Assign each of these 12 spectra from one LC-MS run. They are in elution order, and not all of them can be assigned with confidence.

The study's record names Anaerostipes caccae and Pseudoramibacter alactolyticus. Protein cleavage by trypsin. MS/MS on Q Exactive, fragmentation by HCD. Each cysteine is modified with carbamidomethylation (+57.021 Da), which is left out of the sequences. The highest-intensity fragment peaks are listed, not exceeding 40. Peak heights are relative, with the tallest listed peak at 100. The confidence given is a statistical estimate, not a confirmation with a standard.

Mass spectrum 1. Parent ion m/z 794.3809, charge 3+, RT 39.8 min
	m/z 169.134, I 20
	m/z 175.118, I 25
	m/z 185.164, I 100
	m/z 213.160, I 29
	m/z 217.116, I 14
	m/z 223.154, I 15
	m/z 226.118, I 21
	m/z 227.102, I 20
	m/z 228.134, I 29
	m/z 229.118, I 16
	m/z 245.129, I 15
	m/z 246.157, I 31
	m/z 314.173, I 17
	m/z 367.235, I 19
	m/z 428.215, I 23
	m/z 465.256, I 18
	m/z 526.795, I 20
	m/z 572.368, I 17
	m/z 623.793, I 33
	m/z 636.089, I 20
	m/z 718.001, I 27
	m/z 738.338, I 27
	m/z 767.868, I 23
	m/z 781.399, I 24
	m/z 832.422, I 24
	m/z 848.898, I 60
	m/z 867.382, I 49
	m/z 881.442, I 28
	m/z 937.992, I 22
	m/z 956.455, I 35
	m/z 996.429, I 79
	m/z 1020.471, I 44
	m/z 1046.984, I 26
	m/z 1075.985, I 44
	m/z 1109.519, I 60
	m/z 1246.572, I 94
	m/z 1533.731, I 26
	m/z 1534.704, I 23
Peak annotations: 175.118 (y1 +R); 246.157 (y2 +A); 738.338 (y6); 867.382 (y7 +E); 996.429 (y8 +E); 1109.519 (y9 +I); 1246.572 (y10 +H); 623.793 (y10 2+); 1533.731 (y13 +TSV); 848.898 (y14 2+ +Y); 1020.471 (y17 2+ +EDV); 213.160 (b2 +LV); 1075.985 (y18-NH3 2+); 185.164 (a2); 228.134 (internal VQ)
Assignment: LVQEDVYTSVHIEEYEAEAR with an M+1 precursor, 0.85; alternatively LVQ[Deamidated]EDVYTSVHIEEYEAEAR, 0.10
Bond coverage: 11 of 19
Protein's organism: Anaerostipes caccae
Residues whose order the peaks leave open: L1-V2, E4-V6, T8-V10, Y15-E18

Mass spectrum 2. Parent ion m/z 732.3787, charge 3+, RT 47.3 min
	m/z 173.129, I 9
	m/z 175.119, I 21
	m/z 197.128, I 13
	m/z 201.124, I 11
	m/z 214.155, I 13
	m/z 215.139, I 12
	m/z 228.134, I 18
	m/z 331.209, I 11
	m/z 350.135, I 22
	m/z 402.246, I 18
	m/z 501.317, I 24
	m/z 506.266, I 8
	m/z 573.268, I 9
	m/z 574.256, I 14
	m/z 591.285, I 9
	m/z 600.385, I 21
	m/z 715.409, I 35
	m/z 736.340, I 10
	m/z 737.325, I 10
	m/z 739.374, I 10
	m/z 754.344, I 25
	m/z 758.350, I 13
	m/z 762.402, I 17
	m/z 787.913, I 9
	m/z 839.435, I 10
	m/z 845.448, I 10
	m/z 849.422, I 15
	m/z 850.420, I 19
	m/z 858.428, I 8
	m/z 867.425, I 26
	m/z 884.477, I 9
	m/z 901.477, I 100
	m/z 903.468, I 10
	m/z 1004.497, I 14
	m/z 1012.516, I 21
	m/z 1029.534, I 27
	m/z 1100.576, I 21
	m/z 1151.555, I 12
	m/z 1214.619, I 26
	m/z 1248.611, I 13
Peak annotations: 175.119 (y1 +R); 331.209 (y3 +GV); 402.246 (y4 +A); 501.317 (y5 +V); 600.385 (y6 +V); 715.409 (y7 +D); 901.477 (y9 +GE); 1029.534 (y10 +Q); 1100.576 (y11 +A); 1214.619 (y12 +N); 591.285 (b5); 754.344 (b6 +Y); 867.425 (b7 +L); 1012.516 (y10-NH3); 506.266 (y10-H2O 2+); 858.428 (y16-NH3 2+); 573.268 (b5-H2O); 574.256 (b5-NH3); 736.340 (b6-H2O); 737.325 (b6-NH3); 849.422 (b7-H2O); 214.155 (a2); 839.435 (a7); 228.134 (internal IN); 350.135 (internal YGE); 850.420 (b7-H2O M+1)
Assignment: QIYGEYLINAQGEDVVAGVR with an M+1 precursor, 0.99
Bond coverage: 13 of 19
Protein's organism: Anaerostipes caccae
Residues whose order the peaks leave open: Q1-E5, G12-E13, G18-V19

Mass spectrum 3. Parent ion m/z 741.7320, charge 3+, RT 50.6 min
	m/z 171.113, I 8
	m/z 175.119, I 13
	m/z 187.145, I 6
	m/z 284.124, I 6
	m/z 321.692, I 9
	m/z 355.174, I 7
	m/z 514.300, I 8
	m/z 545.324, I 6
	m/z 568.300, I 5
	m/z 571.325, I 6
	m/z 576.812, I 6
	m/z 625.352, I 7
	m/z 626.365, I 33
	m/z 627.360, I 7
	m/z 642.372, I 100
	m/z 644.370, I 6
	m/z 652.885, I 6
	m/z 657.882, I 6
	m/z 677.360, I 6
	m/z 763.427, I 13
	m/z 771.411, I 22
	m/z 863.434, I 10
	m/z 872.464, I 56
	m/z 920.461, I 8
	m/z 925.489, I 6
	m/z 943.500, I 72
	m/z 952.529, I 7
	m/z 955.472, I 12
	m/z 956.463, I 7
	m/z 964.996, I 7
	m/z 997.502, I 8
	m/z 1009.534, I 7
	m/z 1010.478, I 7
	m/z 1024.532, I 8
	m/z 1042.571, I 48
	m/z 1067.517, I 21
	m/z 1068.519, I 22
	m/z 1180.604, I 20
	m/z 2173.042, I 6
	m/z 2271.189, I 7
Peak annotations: 175.119 (y1 +R); 545.324 (y4 +AWI); 642.372 (y5 +P); 321.692 (y5 2+); 771.411 (y6 +E); 872.464 (y7 +T); 943.500 (y8 +A); 1042.571 (y9 +V); 514.300 (b5); 677.360 (b6 +Y); 863.434 (b8 +GE); 1067.517 (b10 +FG); 1180.604 (b11 +I); 1024.532 (b19 2+); 625.352 (y5-NH3); 925.489 (y8-H2O); 171.113 (internal GI); 1068.519 (b10 M+1)
Assignment: GNKITYGEFGIVATEPAWIR with an M+1 precursor, 0.99
Bond coverage: 11 of 19
Protein's organism: Anaerostipes caccae
Residues whose order the peaks leave open: G1-T5, G7-E8, F9-G10, A17-I19

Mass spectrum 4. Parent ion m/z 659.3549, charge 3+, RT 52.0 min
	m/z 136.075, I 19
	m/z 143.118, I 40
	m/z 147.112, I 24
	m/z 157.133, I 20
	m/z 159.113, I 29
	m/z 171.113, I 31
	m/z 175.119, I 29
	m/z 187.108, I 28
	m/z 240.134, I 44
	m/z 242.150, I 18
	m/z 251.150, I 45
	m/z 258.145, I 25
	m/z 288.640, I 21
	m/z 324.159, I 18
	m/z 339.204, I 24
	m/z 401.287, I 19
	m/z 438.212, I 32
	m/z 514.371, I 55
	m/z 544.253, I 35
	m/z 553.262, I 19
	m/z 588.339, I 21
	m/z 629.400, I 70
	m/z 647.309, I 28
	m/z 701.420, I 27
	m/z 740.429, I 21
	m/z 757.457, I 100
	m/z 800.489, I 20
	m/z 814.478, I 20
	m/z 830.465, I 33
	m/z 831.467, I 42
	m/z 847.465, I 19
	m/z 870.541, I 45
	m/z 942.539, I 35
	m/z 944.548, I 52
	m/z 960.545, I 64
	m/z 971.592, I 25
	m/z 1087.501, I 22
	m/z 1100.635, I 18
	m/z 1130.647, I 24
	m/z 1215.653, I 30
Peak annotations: 175.119 (y1 +R); 401.287 (y3 +LI); 514.371 (y4 +I); 629.400 (y5 +D); 757.457 (y6 +Q); 870.541 (y7 +L); 971.592 (y8 +T); 1100.635 (y9 +E); 1215.653 (y10 +D); 251.150 (b2 +LH); 288.640 (b5 2+ +MGH); 647.309 (b6 +A); 324.159 (b6 2+); 438.212 (b8 2+ +LD); 553.262 (b10 2+ +ET); 740.429 (y6-NH3); 1087.501 (b10-H2O); 544.253 (b10-H2O 2+); 242.150 (internal LQ)
Assignment: LHMGHALDETLQDILIR with an M+1 precursor, 0.99
Bond coverage: 12 of 16
Protein's organism: Anaerostipes caccae
Residues whose order the peaks leave open: L1-H2, M3-H5

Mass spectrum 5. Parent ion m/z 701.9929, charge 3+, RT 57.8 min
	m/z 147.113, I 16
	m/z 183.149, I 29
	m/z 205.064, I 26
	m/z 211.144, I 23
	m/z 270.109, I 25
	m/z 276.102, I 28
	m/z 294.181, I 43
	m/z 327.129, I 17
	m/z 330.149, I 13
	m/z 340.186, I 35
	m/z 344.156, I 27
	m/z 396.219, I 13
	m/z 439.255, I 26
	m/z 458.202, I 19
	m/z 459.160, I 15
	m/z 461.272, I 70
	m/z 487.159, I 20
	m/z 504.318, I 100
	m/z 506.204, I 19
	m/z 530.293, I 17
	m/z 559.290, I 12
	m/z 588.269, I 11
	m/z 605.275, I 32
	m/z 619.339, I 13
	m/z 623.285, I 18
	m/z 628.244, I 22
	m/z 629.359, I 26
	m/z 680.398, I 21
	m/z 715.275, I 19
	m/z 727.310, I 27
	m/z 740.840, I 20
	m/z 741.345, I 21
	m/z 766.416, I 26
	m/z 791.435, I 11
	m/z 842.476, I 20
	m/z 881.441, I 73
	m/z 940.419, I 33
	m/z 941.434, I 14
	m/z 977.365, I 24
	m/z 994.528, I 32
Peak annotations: 147.113 (y1 +K); 294.181 (y2 +F); 504.318 (y4 +PI); 619.339 (y5 +D); 766.416 (y6 +F); 881.441 (y7 +D); 994.528 (y8 +I); 740.840 (y13 2+); 205.064 (b2 +M[Oxidation]G); 276.102 (b3 +A); 623.285 (b6 +FTV); 941.434 (y17-NH3 2+); 506.204 (b5-H2O); 559.290 (b6-CH4SO); 605.275 (b6-H2O); 183.149 (internal PI-CO); 211.144 (internal PI); 270.109 (internal PGD); 327.129 (internal PGDG); 487.159 (internal PGDGC); 741.345 (y13 2+ M+1)
Assignment: M[Oxidation]GAFTVPGDGCIDFDPIFK with an M+1 precursor, 0.99
Bond coverage: 10 of 18
Protein's organism: Anaerostipes caccae
Residues whose order the peaks leave open: M1-G2, F4-V6, P7-C11, P16-I17

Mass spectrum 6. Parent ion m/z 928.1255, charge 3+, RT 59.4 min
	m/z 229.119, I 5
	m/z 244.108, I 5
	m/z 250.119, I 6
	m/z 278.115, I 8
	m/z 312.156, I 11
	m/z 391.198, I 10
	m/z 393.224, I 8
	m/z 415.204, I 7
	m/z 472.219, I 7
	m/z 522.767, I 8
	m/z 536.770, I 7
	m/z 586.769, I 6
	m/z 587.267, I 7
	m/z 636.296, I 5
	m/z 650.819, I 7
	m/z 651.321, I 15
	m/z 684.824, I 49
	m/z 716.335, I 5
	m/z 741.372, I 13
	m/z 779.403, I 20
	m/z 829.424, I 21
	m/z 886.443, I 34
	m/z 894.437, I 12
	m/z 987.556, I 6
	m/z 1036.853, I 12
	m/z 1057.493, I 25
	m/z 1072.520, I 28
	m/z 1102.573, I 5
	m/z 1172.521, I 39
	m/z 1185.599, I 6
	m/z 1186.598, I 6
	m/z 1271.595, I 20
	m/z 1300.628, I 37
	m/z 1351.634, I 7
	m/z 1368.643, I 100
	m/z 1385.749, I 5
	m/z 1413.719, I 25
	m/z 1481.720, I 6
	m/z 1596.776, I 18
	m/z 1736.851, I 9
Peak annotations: 393.224 (y3 +FAR); 779.403 (y6 +KEE); 894.437 (y7 +D); 1057.493 (y8 +Y); 1172.521 (y9 +D); 586.769 (y9 2+); 1271.595 (y10 +V); 636.296 (y10 2+); 1368.643 (y11 +P); 684.824 (y11 2+); 1481.720 (y12 +L); 741.372 (y12 2+); 1596.776 (y13 +D); 716.335 (b7); 829.424 (b8 +L); 886.443 (b9 +G); 1072.520 (b10 +W); 536.770 (b10 2+); 1185.599 (b11 +I); 1300.628 (b12 +D); 650.819 (b12 2+); 1413.719 (b13 +L); 1351.634 (y11-NH3); 229.119 (internal ID); 244.108 (internal GW); 312.156 (internal PVD); 472.219 (internal GWID); 587.267 (y9 2+ M+1); 651.321 (b12 2+ M+1); 1186.598 (b11 M+1)
Assignment: KGPGNDFLGWIDLPVDYDKEEFAR with an M+1 precursor, 0.99
Bond coverage: 13 of 23
Protein's organism: Anaerostipes caccae
Residues whose order the peaks leave open: K1-F7, K19-E21, F22-R24

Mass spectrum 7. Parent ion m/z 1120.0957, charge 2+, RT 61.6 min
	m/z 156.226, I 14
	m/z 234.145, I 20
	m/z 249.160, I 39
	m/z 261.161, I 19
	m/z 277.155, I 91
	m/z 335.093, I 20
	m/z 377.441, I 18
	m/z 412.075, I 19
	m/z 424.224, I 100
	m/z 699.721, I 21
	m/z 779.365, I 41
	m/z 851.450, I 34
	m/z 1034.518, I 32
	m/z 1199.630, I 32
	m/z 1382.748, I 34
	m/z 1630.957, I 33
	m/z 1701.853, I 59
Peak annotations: 234.145 (y2 +SK); 851.450 (y16 2+); 277.155 (b2 +YL); 424.224 (b3 +F); 1382.748 (y13-CH4SO); 249.160 (a2); 261.161 (internal LF)
Assignment: YLFLPASPNM[Oxidation]VLVDTDIVSK with an M+1 precursor, 0.50; alternatively something else, 0.50

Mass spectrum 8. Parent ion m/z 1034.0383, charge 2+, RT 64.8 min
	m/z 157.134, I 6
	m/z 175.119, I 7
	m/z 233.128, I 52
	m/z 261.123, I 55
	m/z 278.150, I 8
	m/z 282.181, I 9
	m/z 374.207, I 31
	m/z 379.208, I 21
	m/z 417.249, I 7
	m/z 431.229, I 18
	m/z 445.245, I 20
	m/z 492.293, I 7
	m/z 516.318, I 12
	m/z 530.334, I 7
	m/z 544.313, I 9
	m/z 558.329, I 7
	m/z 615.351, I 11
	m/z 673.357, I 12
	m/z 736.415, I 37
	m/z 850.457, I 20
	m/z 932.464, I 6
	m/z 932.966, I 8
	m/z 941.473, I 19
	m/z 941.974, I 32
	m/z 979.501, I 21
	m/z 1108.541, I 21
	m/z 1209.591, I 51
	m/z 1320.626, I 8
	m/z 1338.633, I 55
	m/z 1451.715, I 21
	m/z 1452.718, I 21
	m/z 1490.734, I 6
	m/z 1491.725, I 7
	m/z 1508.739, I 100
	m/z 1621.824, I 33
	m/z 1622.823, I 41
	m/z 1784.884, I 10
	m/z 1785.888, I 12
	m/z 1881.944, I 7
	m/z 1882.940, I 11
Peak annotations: 175.119 (y1 +R); 379.208 (y3 +GF); 492.293 (y4 +L); 736.415 (y6 +PF); 850.457 (y7 +N); 979.501 (y8 +E); 1108.541 (y9 +E); 1209.591 (y10 +T); 1338.633 (y11 +E); 1451.715 (y12 +L); 1508.739 (y13 +G); 1621.824 (y14 +L); 1784.884 (y15 +Y); 1881.944 (y16 +P); 941.473 (y16 2+); 282.181 (b3 +ALP); 445.245 (b4 +Y); 558.329 (b5 +L); 615.351 (b6 +G); 1320.626 (y11-H2O); 1490.734 (y13-H2O); 1491.725 (y13-NH3); 932.464 (y16-H2O 2+); 932.966 (y16-NH3 2+); 157.134 (a2); 417.249 (a4); 530.334 (a5); 233.128 (internal PY-CO); 261.123 (internal PY); 374.207 (internal LPY); 431.229 (internal PYLG); 544.313 (internal PYLGL); 673.357 (internal PYLGLE); 941.974 (y16 2+ M+1); 1452.718 (y12 M+1); 1622.823 (y14 M+1); 1785.888 (y15 M+1); 1882.940 (y16 M+1)
Assignment: ALPYLGLETEENPFLGFR with an M+1 precursor, 0.99
Bond coverage: 14 of 17
Protein's organism: Anaerostipes caccae
Residues whose order the peaks leave open: A1-L2, P13-F14, G16-F17

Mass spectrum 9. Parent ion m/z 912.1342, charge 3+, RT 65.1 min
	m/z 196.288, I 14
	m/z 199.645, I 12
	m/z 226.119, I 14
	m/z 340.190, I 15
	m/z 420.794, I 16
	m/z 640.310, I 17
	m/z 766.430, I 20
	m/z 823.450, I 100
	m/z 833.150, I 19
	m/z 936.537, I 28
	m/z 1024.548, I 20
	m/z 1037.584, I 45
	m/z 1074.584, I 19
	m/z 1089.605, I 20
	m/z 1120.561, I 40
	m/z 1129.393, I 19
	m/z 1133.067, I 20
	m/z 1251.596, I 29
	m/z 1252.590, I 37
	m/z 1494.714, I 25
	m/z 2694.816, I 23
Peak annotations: 766.430 (y7); 823.450 (y8 +G); 936.537 (y9 +L); 1037.584 (y10 +T); 1120.561 (b9); 1251.596 (b10 +M); 1252.590 (b10 M+1)
Assignment: KLQEITYDEMLEMATLGAGVLHNR with an M+2 precursor, 0.90
Bond coverage: 6 of 23
Protein's organism: Anaerostipes caccae
Residues whose order the peaks leave open: K1-E9, L11-A14, A18-R24

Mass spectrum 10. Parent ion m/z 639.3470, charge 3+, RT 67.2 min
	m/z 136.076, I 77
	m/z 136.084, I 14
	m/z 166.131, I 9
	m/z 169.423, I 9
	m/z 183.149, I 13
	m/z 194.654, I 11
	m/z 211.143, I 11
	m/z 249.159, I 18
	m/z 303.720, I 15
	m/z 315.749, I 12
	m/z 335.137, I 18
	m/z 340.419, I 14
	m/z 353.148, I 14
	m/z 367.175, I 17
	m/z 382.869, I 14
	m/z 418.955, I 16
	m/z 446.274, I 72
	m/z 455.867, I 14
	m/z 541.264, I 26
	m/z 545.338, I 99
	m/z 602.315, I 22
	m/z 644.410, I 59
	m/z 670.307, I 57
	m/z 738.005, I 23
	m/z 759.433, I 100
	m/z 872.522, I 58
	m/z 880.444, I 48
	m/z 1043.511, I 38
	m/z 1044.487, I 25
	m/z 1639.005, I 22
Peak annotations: 446.274 (y4); 545.338 (y5 +V); 644.410 (y6 +V); 759.433 (y7 +D); 872.522 (y8 +L); 541.264 (b6); 670.307 (b7 +E); 880.444 (b9 +PL); 1043.511 (b10 +Y); 353.148 (b4-H2O); 183.149 (internal PL-CO); 211.143 (internal PL); 136.076 (Imm-Y)
Assignment: EPGSLGEPLYLDVVSALR with an M+1 precursor, 0.90
Bond coverage: 8 of 17
Protein's organism: Anaerostipes caccae
Residues whose order the peaks leave open: E1-G6, P8-L9, S15-R18

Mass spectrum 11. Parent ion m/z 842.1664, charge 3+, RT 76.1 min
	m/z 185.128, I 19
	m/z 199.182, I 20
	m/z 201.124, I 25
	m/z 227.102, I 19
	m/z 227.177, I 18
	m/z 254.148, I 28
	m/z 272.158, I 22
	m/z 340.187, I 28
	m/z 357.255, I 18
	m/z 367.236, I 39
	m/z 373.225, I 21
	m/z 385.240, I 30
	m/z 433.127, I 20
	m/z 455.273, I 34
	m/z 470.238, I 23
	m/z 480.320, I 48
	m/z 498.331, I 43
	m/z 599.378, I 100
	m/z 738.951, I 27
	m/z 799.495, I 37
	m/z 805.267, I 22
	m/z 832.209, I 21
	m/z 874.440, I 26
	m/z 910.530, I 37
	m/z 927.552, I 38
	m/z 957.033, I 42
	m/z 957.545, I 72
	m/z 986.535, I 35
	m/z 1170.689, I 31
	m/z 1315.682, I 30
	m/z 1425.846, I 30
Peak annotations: 599.378 (y5); 799.495 (y7 +TV); 927.552 (y8 +Q); 1425.846 (y13); 957.033 (y17 2+); 185.128 (b2 +AI); 272.158 (b3 +S); 385.240 (b4 +L); 498.331 (b5 +L); 910.530 (y8-NH3); 455.273 (y8-H2O 2+); 254.148 (b3-H2O); 367.236 (b4-H2O); 480.320 (b5-H2O); 199.182 (internal LL-CO); 201.124 (internal IS); 227.102 (internal PE); 227.177 (internal LL); 340.187 (internal PEI); 373.225 (internal PFK)
Assignment: AISLLIPFKN[Deamidated]LNSAIQTVPEIIK with an M+1 precursor, 0.45; alternatively AISLLIPFKNLN[Deamidated]SAIQTVPEIIK with an M+1 precursor, 0.45
Protein's organism: Anaerostipes caccae

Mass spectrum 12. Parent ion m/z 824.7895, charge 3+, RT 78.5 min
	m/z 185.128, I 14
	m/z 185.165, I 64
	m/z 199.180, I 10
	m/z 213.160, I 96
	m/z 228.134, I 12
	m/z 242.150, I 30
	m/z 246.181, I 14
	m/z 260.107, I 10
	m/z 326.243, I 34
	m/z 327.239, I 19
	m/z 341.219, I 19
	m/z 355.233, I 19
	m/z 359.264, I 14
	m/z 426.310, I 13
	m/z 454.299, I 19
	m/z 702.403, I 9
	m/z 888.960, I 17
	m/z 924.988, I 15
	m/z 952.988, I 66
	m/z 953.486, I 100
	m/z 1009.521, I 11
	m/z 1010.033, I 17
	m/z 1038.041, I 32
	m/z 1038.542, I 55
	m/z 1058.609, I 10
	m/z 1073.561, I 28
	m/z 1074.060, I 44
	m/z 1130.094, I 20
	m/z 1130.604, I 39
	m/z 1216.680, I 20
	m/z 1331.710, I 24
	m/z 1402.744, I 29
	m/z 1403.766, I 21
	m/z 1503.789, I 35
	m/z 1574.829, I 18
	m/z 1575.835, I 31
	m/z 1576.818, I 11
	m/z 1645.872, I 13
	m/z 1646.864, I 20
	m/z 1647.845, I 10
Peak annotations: 246.181 (y2 +VK); 359.264 (y3 +L); 702.403 (y6 +VED); 1058.609 (y9 +KDI); 1216.680 (y11 +SA); 1331.710 (y12 +D); 1402.744 (y13 +A); 1503.789 (y14 +T); 1574.829 (y15 +A); 1645.872 (y16 +A); 888.960 (y17 2+ +M); 952.988 (y19 2+ +GA); 1009.521 (y20 2+ +I); 1038.041 (y21 2+ +G); 1073.561 (y22 2+ +A); 1130.094 (y23 2+ +L); 213.160 (b2 +VL); 326.243 (b3 +L); 454.299 (b5 +AG); 185.165 (a2); 426.310 (a5); 185.128 (internal LA); 228.134 (internal GIG); 242.150 (internal LAG); 260.107 (internal GAM); 355.233 (internal LLAG); 953.486 (y19 2+ M+1); 1038.542 (y21 2+ M+1); 1074.060 (y22 2+ M+1); 1130.604 (y23 2+ M+1); 1575.835 (y15 M+1); 1646.864 (y16 M+1)
Assignment: VLLAGIGAMAATADSAKDIVEDLVK with an M+1 precursor, 0.99
Bond coverage: 16 of 24
Protein's organism: Anaerostipes caccae
Residues whose order the peaks leave open: V1-L2, G7-A8, S15-A16, K17-I19, V20-D22, V24-K25